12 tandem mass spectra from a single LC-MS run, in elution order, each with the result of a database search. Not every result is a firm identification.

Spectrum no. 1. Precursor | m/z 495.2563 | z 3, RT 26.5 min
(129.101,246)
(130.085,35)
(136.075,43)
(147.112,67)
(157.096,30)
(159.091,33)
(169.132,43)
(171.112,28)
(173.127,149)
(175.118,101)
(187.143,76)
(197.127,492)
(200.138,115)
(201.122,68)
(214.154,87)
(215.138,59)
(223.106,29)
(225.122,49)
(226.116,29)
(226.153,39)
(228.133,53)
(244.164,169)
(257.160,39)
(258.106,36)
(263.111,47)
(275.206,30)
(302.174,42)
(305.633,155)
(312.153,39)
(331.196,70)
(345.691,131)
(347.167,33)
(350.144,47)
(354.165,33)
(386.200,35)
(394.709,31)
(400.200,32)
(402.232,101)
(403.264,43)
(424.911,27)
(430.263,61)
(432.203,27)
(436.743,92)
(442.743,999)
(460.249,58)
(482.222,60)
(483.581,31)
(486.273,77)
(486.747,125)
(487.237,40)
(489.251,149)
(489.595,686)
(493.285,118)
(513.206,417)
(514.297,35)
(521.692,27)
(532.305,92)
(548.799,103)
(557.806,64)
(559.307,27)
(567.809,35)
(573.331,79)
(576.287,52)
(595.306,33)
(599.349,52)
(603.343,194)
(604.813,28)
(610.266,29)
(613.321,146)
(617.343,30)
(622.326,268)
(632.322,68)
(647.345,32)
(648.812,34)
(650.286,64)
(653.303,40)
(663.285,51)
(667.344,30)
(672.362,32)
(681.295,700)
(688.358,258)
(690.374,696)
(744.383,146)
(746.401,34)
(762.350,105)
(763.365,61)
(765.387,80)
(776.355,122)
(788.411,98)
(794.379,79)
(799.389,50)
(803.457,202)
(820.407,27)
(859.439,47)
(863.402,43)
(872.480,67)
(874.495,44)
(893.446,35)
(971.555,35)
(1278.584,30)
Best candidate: [+27.9949]-PHSYPALSAEQKK, probability 90%
Elemental formula: C66H102N18O21
Precursor error: +0.3 ppm
From protein: Fructose-bisphosphate aldolase C (ALDOC, P09972)
Identified fragments:
| m/z | ion |
|---|---|
| 147.11 | y1 |
| 275.21 | y2 |
| 403.26 | y3 |
| 532.31 | y4 |
| 603.34 | y5 |
| 302.17 | y5^2 |
| 690.37 | y6 |
| 345.69 | y6^2 |
| 803.46 | y7 |
| 402.23 | y7^2 |
| 874.50 | y8 |
| 971.56 | y9 |
| 486.27 | y9^2 |
| 567.81 | y10^2 |
| 263.11 | b2 |
| 350.14 | b3 |
| 513.21 | b4 |
| 305.63 | b5^2 |
| 681.30 | b6 |
| 794.38 | b7 |
| 129.10 | y1-H2O |
| 130.09 | y1-NH3 |
| 514.30 | y4-H2O |
| 672.36 | y6-H2O |
| 663.29 | b6-H2O |
| 863.40 | b8-H2O |
| 432.20 | b8-H2O^2 |
| 653.30 | a6 |
| 489.25 | p-H2O^3 |
| 386.20 | EQK internal |
| 136.08 | immonium Y |

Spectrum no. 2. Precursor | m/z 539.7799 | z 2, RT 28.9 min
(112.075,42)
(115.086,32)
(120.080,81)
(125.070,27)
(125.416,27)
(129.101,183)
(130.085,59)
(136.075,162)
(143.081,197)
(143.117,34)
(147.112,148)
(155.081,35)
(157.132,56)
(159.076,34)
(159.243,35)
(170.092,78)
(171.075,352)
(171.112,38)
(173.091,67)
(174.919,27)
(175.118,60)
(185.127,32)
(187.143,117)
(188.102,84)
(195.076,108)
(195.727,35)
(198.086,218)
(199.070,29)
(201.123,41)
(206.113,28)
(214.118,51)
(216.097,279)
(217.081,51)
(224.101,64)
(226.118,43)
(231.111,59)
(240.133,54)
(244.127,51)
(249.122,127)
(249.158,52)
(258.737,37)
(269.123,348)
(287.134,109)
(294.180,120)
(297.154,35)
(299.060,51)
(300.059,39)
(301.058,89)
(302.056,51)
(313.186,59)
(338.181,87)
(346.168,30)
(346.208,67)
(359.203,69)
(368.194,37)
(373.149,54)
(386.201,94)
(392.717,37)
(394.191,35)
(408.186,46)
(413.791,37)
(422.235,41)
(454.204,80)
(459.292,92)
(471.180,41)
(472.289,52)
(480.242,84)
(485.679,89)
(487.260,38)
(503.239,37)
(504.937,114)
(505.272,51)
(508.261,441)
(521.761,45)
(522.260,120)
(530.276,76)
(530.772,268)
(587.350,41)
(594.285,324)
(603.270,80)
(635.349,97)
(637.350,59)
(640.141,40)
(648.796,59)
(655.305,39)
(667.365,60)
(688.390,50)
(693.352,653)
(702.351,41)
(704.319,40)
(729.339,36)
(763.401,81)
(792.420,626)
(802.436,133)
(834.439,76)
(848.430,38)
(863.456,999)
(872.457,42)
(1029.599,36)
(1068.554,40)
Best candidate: [+57.0215]-GTAVVNGEFK, probability 60%
Identified fragments:
| m/z | ion |
|---|---|
| 147.11 | y1 |
| 294.18 | y2 |
| 480.24 | y4 |
| 594.29 | y5 |
| 693.35 | y6 |
| 792.42 | y7 |
| 863.46 | y8 |
| 216.10 | b2 |
| 287.13 | b3 |
| 386.20 | b4 |
| 129.10 | y1-H2O |
| 130.09 | y1-NH3 |
| 198.09 | b2-H2O |
| 269.12 | b3-H2O |
| 368.19 | b4-H2O |
| 188.10 | a2 |
| 530.77 | p-H2O^2 |
| 143.12 | AV-CO internal |
| 155.08 | TA-H2O internal |
| 171.11 | AV internal |
| 173.09 | TA internal |
| 214.12 | VN internal |
| 313.19 | VVN internal |
| 120.08 | immonium F |

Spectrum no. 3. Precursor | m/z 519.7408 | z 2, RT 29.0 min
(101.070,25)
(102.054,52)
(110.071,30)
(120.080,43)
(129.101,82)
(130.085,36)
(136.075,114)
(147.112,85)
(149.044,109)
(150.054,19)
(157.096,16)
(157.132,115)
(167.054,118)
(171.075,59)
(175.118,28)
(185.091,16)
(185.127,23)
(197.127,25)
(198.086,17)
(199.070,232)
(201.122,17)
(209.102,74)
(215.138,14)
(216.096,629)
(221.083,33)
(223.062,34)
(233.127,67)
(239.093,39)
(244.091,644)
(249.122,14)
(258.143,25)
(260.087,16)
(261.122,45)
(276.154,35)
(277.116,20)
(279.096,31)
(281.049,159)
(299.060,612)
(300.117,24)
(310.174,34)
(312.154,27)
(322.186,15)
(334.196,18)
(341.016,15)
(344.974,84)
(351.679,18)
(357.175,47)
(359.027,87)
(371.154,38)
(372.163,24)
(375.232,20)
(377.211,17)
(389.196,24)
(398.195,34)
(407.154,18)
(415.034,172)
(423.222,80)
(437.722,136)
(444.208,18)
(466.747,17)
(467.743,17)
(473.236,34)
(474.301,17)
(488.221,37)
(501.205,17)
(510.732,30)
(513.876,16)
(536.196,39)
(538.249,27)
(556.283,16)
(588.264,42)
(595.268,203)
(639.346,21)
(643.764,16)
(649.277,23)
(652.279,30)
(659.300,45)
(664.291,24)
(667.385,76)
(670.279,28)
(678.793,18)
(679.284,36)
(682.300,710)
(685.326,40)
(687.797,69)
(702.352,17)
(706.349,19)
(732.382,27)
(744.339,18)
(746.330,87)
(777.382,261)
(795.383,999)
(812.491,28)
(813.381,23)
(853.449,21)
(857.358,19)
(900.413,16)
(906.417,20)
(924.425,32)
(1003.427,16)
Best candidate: [+57.0215]-GELSGDFEK, probability 80%
Identified fragments:
| m/z | ion |
|---|---|
| 147.11 | y1 |
| 276.15 | y2 |
| 423.22 | y3 |
| 538.25 | y4 |
| 595.27 | y5 |
| 682.30 | y6 |
| 795.38 | y7 |
| 398.20 | y7^2 |
| 924.43 | y8 |
| 244.09 | b2 |
| 357.18 | b3 |
| 444.21 | b4 |
| 129.10 | y1-H2O |
| 130.09 | y1-NH3 |
| 258.14 | y2-H2O |
| 664.29 | y6-H2O |
| 906.42 | y8-H2O |
| 216.10 | a2 |
| 510.73 | p-H2O^2 |
| 201.12 | LS internal |
| 249.12 | FE-CO internal |
| 260.09 | SGD internal |
| 277.12 | FE internal |
| 407.15 | SGDF internal |
| 102.05 | immonium E |
| 120.08 | immonium F |

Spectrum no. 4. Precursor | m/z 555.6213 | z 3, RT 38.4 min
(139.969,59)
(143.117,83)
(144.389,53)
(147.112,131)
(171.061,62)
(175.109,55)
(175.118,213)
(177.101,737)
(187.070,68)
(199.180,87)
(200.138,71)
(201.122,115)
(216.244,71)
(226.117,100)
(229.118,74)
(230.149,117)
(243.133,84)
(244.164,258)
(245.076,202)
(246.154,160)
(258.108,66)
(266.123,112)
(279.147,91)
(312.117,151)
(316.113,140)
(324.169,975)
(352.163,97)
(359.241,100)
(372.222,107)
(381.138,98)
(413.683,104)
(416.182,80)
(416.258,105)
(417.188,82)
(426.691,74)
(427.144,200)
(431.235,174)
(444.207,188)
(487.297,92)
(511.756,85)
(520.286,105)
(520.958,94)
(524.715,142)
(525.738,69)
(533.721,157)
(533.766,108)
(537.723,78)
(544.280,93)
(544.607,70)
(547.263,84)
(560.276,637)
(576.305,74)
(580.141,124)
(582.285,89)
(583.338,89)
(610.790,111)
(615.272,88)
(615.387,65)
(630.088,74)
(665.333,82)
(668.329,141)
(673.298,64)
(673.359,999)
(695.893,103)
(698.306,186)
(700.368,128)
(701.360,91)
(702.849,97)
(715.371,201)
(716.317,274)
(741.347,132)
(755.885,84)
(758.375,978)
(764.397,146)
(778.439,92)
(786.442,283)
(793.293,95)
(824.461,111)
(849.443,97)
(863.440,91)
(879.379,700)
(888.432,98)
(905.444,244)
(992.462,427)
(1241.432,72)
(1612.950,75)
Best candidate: HQAQIDH[+57.0215]YLGLANK, probability 30% or HQAQID[+57.0215]HYLGLANK, probability 10%
Too few site-determining ions to place the modification firmly.
Identified fragments (top candidate):
| m/z | ion |
|---|---|
| 147.11 | y1 |
| 615.39 | y6 |
| 778.44 | y7 |
| 544.28 | y9^2 |
| 700.37 | y12^2 |
| 764.40 | y13^2 |
| 266.12 | b2 |
| 444.21 | b7^2 |
| 525.74 | b8^2 |
| 582.29 | b9^2 |
| 610.79 | b10^2 |
| 702.85 | b12^2 |
| 755.89 | y13-NH3^2 |

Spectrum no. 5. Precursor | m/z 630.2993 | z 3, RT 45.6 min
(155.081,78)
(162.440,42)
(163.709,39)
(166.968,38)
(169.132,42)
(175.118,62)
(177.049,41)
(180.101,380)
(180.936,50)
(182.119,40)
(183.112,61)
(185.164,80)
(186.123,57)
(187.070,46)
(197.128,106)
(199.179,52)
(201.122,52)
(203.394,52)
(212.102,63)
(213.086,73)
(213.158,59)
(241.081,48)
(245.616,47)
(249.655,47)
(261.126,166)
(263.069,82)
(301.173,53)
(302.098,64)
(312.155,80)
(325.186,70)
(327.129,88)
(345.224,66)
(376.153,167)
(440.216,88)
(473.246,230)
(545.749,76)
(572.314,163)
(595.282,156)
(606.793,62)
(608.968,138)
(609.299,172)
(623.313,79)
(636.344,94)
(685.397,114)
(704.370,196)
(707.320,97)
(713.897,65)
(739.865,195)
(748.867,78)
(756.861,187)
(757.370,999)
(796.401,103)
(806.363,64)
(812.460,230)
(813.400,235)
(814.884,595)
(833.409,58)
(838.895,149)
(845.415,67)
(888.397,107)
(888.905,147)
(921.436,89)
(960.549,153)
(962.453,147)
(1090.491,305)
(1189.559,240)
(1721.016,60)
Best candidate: IM[+15.9949]DPNIVGSEH[+57.0215]YDVAR, probability 60% or IM[+15.9949]DPNIVGSE[+57.0215]HYDVAR, probability 15%
Too few site-determining ions to place the modification firmly.
Identified fragments (top candidate):
| m/z | ion |
|---|---|
| 175.12 | y1 |
| 345.22 | y3 |
| 623.31 | y5 |
| 1090.49 | y9 |
| 545.75 | y9^2 |
| 1189.56 | y10 |
| 595.28 | y10^2 |
| 757.37 | y13^2 |
| 814.88 | y14^2 |
| 888.40 | y15^2 |
| 261.13 | b2 |
| 376.15 | b3 |
| 197.13 | b2-CH4SO |
| 312.16 | b3-CH4SO |
| 608.97 | p-CH4SO^3 |
| 325.19 | PNI internal |
| 327.13 | DPN internal |
| 440.22 | DPNI internal |
| 609.30 | p-CH4SO^3 iso1 |
| 888.91 | y15^2 iso1 |

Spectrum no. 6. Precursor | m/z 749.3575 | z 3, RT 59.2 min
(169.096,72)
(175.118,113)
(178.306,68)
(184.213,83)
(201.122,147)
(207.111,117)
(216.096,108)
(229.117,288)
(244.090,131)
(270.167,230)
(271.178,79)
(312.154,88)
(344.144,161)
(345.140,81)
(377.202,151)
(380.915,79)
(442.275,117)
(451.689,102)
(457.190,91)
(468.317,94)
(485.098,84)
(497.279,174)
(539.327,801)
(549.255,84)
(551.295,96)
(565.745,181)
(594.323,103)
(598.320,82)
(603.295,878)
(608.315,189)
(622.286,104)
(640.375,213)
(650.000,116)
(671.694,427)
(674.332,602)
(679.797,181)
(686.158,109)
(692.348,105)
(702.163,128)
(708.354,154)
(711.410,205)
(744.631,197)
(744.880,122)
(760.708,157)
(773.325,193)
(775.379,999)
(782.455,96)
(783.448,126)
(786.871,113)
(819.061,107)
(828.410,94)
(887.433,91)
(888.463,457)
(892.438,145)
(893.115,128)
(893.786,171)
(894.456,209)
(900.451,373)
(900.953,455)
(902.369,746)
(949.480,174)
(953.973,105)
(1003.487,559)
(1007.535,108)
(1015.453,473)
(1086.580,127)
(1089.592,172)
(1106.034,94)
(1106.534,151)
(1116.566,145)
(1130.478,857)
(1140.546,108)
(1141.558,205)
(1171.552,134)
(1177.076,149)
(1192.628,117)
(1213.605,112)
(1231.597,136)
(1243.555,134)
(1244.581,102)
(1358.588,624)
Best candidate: K[+57.0215]AEEEEEIDIDLTAPETEK, probability 20% or KAEEEE[+57.0215]EIDIDLTAPETEK, probability 15% or KAEE[+57.0215]EEEIDIDLTAPETEK, probability 15% or KAEEE[+57.0215]EEIDIDLTAPETEK, probability 15%
Too few site-determining ions to place the modification firmly.
Identified fragments (top candidate):
| m/z | ion |
|---|---|
| 377.20 | y3 |
| 603.30 | y5 |
| 674.33 | y6 |
| 775.38 | y7 |
| 888.46 | y8 |
| 1003.49 | y9 |
| 1116.57 | y10 |
| 1231.60 | y11 |
| 773.33 | b6 |
| 902.37 | b7 |
| 451.69 | b7^2 |
| 1015.45 | b8 |
| 1130.48 | b9 |
| 565.75 | b9^2 |
| 1243.56 | b10 |
| 622.29 | b10^2 |
| 1358.59 | b11 |
| 679.80 | b11^2 |
| 169.10 | AP internal |
| 201.12 | ID-CO internal |
| 229.12 | ID internal |
| 344.14 | DID internal |
| 457.19 | PETE internal |

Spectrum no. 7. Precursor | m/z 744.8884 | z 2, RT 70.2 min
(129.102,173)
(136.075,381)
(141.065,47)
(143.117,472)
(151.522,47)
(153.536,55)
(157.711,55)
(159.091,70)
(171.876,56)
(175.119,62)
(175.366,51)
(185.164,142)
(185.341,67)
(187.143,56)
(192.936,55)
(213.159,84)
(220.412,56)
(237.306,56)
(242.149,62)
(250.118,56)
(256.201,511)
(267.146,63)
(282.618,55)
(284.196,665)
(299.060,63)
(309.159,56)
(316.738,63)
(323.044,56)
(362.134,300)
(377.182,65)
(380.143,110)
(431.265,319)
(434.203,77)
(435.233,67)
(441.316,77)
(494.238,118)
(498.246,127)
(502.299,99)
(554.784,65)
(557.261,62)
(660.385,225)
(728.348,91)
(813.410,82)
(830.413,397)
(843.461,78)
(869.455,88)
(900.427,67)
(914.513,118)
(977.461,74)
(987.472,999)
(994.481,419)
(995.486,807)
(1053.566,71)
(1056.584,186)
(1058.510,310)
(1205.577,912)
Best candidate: [+57.0215]-ILFAPGSEEAIER, probability 25%
Identified fragments:
| m/z | ion |
|---|---|
| 175.12 | y1 |
| 987.47 | y9 |
| 494.24 | y9^2 |
| 1058.51 | y10 |
| 1205.58 | y11 |
| 284.20 | b2 |
| 431.27 | b3 |
| 502.30 | b4 |
| 143.12 | a1 |
| 256.20 | a2 |

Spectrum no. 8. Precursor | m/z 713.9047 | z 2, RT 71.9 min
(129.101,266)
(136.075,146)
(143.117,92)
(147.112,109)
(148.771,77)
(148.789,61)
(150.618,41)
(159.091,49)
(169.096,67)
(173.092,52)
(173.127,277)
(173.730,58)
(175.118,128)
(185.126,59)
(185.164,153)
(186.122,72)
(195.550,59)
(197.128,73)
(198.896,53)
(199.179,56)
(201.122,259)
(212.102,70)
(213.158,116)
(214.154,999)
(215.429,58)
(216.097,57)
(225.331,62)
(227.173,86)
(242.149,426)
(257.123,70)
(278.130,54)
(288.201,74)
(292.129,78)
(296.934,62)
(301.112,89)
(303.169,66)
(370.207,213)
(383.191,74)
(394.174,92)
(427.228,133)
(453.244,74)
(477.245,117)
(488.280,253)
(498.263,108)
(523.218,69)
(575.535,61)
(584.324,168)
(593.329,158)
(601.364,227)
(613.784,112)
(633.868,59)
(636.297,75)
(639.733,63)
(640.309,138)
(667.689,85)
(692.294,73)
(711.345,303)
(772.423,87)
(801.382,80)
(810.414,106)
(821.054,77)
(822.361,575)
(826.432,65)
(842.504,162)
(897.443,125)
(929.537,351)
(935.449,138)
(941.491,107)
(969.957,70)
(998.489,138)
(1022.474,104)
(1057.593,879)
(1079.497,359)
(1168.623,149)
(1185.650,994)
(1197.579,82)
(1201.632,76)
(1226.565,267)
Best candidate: [+57.0215]-ALQGASQIIAEIR, probability 70%
Identified fragments:
| m/z | ion |
|---|---|
| 175.12 | y1 |
| 288.20 | y2 |
| 488.28 | y4 |
| 601.36 | y5 |
| 842.50 | y7 |
| 929.54 | y8 |
| 1057.59 | y10 |
| 1185.65 | y11 |
| 593.33 | y11^2 |
| 242.15 | b2 |
| 370.21 | b3 |
| 427.23 | b4 |
| 498.26 | b5 |
| 826.43 | b8 |
| 1168.62 | y11-NH3 |
| 584.32 | y11-H2O^2 |
| 214.15 | a2 |
| 185.13 | IA internal |
| 199.18 | II-CO internal |
| 216.10 | SQ internal |
| 227.17 | II internal |
| 257.12 | QGA internal |

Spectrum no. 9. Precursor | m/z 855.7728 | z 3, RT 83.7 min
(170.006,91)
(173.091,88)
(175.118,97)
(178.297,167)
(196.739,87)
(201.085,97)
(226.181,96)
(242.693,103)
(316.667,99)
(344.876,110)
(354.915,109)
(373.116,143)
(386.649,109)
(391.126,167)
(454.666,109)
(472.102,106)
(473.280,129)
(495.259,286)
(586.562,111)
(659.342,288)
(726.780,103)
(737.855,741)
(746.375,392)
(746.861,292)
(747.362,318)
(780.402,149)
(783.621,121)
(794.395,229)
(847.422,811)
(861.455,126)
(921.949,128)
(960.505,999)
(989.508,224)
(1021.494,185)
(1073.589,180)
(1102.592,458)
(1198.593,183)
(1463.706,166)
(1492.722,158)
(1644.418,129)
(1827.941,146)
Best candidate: [+57.0215]-IPQSHIQQIC[+57.0215]ETILTSGENLAR, probability 15% or IPQSH[+57.0215]IQQIC[+57.0215]ETILTSGENLAR, probability 15%
Too few site-determining ions to place the modification firmly.
Identified fragments (top candidate):
| m/z | ion |
|---|---|
| 175.12 | y1 |
| 473.28 | y4 |
| 659.34 | y6 |
| 746.38 | y7 |
| 847.42 | y8 |
| 960.51 | y9 |
| 1073.59 | y10 |
| 1463.71 | y13 |
| 861.46 | b7 |
| 989.51 | b8 |
| 495.26 | b8^2 |
| 1102.59 | b9 |
| 1492.72 | b12 |
| 746.86 | b12^2 |
| 737.86 | b12-H2O^2 |
| 794.40 | b13-H2O^2 |
| 373.12 | C[+57.0215]ET-H2O internal |
| 391.13 | C[+57.0215]ET internal |
| 747.36 | b12^2 iso1 |

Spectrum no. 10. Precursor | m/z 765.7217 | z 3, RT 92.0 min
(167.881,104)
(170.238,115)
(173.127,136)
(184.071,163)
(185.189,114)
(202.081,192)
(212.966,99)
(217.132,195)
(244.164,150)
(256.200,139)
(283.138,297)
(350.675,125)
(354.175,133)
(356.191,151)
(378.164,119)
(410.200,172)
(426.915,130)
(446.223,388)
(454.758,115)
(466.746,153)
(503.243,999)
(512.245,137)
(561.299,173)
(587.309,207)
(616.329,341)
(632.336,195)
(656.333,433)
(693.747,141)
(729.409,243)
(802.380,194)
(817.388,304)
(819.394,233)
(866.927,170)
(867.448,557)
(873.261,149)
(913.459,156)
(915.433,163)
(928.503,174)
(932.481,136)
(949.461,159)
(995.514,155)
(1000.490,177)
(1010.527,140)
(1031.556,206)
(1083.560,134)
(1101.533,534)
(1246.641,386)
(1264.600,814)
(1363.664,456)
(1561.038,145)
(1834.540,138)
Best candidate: no confident match

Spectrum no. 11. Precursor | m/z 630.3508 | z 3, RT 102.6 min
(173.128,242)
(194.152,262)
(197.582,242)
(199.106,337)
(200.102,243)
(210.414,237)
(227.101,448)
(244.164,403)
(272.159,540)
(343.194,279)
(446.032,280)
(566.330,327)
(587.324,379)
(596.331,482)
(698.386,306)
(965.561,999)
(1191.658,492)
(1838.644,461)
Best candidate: [+57.0215]-TLAQLNPESSLFIIASK, probability 35%
Identified fragments:
| m/z | ion |
|---|---|
| 965.56 | y9 |
| 1191.66 | y11 |
| 596.33 | y11^2 |
| 272.16 | b2 |
| 343.19 | b3 |
| 698.39 | b6 |
| 587.32 | y11-H2O^2 |
| 566.33 | b5-H2O |
| 244.16 | a2 |
| 199.11 | PE-CO internal |
| 200.10 | AQ internal |
| 227.10 | PE internal |

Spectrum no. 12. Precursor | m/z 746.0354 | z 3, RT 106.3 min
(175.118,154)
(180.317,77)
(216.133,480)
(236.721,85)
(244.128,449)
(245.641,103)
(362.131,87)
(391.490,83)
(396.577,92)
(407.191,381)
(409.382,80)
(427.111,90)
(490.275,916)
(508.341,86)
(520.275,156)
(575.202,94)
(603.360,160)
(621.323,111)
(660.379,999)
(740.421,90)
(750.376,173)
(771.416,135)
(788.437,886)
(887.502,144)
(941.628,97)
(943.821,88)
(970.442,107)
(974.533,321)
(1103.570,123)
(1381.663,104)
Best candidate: [+57.0215]-SVYITFSDYESVQGLPAFR, probability 75%
Identified fragments:
| m/z | ion |
|---|---|
| 175.12 | y1 |
| 490.28 | y4 |
| 245.64 | y4^2 |
| 603.36 | y5 |
| 660.38 | y6 |
| 788.44 | y7 |
| 887.50 | y8 |
| 974.53 | y9 |
| 1103.57 | y10 |
| 1381.66 | y12 |
| 244.13 | b2 |
| 407.19 | b3 |
| 520.28 | b4 |
| 621.32 | b5 |
| 970.44 | b8 |
| 771.42 | y7-NH3 |
| 750.38 | b6-H2O |
| 216.13 | a2 |

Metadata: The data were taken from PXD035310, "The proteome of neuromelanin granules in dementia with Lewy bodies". The specimen is from Homo sapiens. The enzyme used for digestion was trypsin. Instrument = Orbitrap Fusion Lumos; fragmentation = HCD.